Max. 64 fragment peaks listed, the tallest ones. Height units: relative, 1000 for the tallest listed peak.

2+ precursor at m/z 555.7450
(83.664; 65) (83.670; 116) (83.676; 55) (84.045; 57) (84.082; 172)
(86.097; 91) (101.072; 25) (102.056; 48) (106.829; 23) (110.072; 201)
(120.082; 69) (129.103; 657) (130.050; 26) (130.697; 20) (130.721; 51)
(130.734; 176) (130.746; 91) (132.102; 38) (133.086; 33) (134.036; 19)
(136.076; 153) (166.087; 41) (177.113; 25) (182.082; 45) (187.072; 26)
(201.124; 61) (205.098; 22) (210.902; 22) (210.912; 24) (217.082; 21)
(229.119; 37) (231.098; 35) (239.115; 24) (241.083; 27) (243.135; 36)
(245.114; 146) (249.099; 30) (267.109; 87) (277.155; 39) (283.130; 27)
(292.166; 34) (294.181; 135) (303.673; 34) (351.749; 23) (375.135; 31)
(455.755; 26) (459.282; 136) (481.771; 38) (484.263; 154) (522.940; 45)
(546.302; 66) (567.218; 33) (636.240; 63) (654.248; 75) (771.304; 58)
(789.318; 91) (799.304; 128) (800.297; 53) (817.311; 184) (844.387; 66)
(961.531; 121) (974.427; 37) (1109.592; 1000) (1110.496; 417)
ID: HEGENSYKF [99%]
PTMs: none
Monoisotopic mass: 1109.4778 Da
Precursor error: -2.1 ppm
Share of listed intensity explained: 28%
Bonds covered: 5 of 8
From protein: Zinc finger protein 460 (ZNF460, Q14592)
Position in protein: 165-173
Neutral mass: 1109.475 Da
Residues the ladder does not order: H1-E2, G3-N5
Annotated peaks: {"84.045": "immonium E-H2O", "84.082": "immonium K-NH3", "102.056": "immonium E", "110.072": "immonium H", "120.082": "immonium F", "136.076": "immonium Y", "166.087": "y1", "239.115": "a2", "249.099": "b2-H2O", "267.109": "b2", "277.155": "y2-NH3", "294.181": "y2", "567.218": "b5", "636.240": "b6-H2O", "654.248": "b6", "789.318": "a7", "799.304": "b7-H2O", "817.311": "b7", "844.387": "y7"}

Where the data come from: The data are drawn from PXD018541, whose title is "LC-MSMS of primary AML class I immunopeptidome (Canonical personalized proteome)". Derived from Homo sapiens. Sample preparation did not include digestion with a protease. Acquisition was done on Q Exactive HF.